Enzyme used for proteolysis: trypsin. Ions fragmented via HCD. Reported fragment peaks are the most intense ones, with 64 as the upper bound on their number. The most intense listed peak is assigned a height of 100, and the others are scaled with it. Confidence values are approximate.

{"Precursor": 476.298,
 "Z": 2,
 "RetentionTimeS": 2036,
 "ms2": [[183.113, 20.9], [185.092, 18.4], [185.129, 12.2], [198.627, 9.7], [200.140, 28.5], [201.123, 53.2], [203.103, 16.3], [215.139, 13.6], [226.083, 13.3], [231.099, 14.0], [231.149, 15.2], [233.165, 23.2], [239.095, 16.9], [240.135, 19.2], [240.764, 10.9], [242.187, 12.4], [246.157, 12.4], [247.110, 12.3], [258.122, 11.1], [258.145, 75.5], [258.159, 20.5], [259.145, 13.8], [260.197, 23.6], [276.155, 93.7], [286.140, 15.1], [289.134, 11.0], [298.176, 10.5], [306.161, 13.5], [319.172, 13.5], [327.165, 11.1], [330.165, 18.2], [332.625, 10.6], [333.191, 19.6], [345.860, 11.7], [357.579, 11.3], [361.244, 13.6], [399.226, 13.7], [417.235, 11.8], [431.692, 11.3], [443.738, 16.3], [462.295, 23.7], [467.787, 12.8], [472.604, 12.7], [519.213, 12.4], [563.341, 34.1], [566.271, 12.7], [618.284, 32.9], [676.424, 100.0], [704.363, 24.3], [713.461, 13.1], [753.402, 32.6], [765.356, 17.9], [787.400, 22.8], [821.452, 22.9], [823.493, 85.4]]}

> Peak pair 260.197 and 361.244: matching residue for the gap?
Observed 101.047, residue mass 101.048, matched to threonine (T).

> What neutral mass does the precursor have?
By the relation M = (m/z − 1.00728) × 2, M is 950.581 Da.

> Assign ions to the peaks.
242.187: y2-H2O
258.159: b2-H2O
259.145: b2-NH3
260.197: y2
361.244: y3
417.235: int. ITTT
462.295: y4
467.787: parent-NH3++
563.341: y5
676.424: y6
823.493: y7

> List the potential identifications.
KFITTTLK (99%)

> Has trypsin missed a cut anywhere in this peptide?
1 left uncut: after K1.

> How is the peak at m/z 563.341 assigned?
mz=563.341; ion=y5; description=the last 5 residues (TTTLK), charge 1+

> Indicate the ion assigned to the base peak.
It is y6 at m/z 676.424: the last 6 residues (ITTTLK), charge 1+.